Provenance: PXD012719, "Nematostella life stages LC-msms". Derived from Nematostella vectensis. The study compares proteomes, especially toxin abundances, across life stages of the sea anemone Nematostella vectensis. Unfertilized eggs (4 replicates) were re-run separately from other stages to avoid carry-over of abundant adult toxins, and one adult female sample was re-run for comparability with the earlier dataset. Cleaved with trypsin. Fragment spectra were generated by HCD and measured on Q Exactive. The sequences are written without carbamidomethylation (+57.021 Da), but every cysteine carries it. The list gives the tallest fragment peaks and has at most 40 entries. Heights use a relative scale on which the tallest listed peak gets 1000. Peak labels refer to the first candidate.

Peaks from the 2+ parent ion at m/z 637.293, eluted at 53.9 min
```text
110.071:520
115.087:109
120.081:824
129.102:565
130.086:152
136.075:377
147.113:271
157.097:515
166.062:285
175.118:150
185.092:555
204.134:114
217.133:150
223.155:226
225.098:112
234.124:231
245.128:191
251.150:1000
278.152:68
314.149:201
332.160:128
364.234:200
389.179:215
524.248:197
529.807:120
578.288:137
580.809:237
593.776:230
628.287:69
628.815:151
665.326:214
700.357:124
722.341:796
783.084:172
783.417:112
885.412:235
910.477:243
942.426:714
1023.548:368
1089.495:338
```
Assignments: 120.081 is imm. F; 136.075 is imm. Y; 157.097 is a2; 175.118 is y1; 185.092 is b2; 217.133 is internal-PF-CO; 245.128 is internal-PF; 314.149 is b3-H2O; 332.160 is b3; 389.179 is b4; 578.288 is y6; 593.776 is y12(2+); 628.287 is p-H2O(2+); 665.326 is y7; 722.341 is y8; 885.412 is y9; 942.426 is y10; 1089.495 is y11
Shortlist: {"SPFGYGSSGTTGR": "99%"}
Formula: C54H80N16O20 | Bond coverage: 8 of 12 | Protein match: RNA helicase (J7GY52) | Precursor neutral mass: 1272.571 Da